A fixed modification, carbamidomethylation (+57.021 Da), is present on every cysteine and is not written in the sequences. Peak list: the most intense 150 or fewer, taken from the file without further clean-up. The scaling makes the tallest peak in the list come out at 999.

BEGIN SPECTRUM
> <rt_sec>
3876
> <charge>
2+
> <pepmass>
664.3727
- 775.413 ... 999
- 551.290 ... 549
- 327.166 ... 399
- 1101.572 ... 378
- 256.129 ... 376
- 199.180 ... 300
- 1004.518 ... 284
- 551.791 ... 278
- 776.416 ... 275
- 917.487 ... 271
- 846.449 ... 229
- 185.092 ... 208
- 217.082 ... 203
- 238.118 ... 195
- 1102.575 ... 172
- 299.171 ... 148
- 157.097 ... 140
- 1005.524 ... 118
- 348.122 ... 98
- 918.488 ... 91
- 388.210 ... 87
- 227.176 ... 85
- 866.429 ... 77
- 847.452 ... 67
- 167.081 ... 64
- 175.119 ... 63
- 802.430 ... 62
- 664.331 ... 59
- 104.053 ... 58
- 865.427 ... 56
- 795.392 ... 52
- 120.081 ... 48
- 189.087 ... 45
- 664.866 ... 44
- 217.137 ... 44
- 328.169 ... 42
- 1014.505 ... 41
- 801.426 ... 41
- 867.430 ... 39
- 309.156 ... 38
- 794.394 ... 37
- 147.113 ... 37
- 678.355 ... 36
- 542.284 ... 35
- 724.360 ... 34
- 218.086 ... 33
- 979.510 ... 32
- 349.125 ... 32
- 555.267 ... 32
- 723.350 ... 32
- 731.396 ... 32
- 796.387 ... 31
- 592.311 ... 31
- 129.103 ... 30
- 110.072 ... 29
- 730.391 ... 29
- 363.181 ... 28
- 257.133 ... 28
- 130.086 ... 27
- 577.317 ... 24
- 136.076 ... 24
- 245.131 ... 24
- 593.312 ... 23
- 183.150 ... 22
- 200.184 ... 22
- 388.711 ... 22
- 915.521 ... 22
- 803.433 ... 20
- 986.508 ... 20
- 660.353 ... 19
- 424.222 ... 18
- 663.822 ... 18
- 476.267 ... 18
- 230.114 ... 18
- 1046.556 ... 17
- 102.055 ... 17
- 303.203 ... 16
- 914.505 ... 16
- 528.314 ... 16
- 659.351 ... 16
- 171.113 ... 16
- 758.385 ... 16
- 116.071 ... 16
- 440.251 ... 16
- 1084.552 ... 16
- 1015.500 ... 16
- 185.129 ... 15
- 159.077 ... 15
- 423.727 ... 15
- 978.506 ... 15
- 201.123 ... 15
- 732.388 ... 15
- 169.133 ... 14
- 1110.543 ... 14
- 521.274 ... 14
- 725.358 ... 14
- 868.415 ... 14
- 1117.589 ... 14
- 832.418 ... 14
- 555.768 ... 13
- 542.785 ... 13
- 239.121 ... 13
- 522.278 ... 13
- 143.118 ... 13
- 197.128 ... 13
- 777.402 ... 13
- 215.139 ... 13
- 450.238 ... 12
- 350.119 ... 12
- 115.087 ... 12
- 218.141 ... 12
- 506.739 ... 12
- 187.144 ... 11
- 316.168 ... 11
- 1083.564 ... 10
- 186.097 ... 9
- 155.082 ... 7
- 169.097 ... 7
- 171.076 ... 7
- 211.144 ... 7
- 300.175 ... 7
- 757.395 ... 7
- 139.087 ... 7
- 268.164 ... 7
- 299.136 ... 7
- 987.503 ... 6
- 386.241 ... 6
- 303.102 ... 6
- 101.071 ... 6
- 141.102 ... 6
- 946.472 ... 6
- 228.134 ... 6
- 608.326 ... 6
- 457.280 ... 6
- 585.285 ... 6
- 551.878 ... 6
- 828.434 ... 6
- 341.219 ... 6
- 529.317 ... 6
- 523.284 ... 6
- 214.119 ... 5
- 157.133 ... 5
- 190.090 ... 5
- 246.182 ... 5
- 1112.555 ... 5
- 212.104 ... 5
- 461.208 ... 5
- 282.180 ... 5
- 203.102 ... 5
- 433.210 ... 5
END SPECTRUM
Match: LIPSAAPTTLGMR (very high, 99%)
Modified residues: none
Calculated mass: 1326.7330 Da
Mass error: -1.6 ppm
Intensity explained: 73%
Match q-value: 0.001
Order not fixed by the main ion series: G11-M12
Peak identities: 775.413 (y7), 551.290 (y11 2+), 327.166 (internal-PSAA), 1101.572 (y11), 256.129 (internal-PSA), 199.180 (a2), 1004.518 (y10), 551.791 (y11 2+ iso1), 776.416 (y7 iso1), 917.487 (y9), 846.449 (y8), 185.092 (internal-PS), 238.118 (internal-PSA-H2O), 1102.575 (y11 iso1), 157.097 (internal-PS-CO), 1005.524 (y10 iso1), 918.488 (y9 iso1), 388.210 (y7 2+), 227.176 (b2), 847.452 (y8 iso1), 167.081 (internal-PS-H2O), 175.119 (y1), 104.053 (Imm-M), 328.169 (internal-PSAA iso1), 678.355 (y6), 542.284 (y11-H2O 2+), 363.181 (y3), 257.133 (internal-PSA iso1), 577.317 (y5), 183.150 (internal-IP-CO), 200.184 (a2 iso1), 388.711 (y7 2+ iso1), 986.508 (y10-H2O), 660.353 (y6-H2O), 424.222 (internal-PSAAP), 476.267 (y4), 230.114 (internal-SAA), 171.113 (internal-LG), 758.385 (y7-NH3), 1084.552 (y11-NH3), 159.077 (internal-SA), 423.727 (y8 2+), 542.785 (y11-H2O 2+ iso1), 239.121 (internal-PSA-H2O iso1), 143.118 (internal-LG-CO), 197.128 (internal-TL-H2O), 215.139 (internal-TL), 450.238 (y9-H2O 2+), 187.144 (internal-TL-CO), 1083.564 (y11-H2O), 186.097 (internal-PS iso1), 169.097 (internal-AP), 211.144 (internal-IP), 757.395 (y7-H2O), 987.503 (y10-H2O iso1), 141.102 (internal-AP-CO), 828.434 (y8-H2O), 212.104 (internal-SAA-H2O), 203.102 (internal-TT)
Further peaks fit a co-eluting peptide: SEMLAAMAAM(+15.99)GVK (2+, m/z 663.32): 147.113 (y1), 217.082 (b2), 246.182 (y2), 303.203 (y3), 348.122 (b3), 461.208 (b4), 521.274 (y5), 592.311 (y6), 723.350 (y7), 794.394 (y8), 865.427 (y9), 978.506 (y10)

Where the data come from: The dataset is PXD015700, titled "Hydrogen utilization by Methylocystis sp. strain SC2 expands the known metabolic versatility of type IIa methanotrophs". The sample was taken from Methylocystis hydrogenophila. Cleaved with trypsin. The data come from Q Exactive.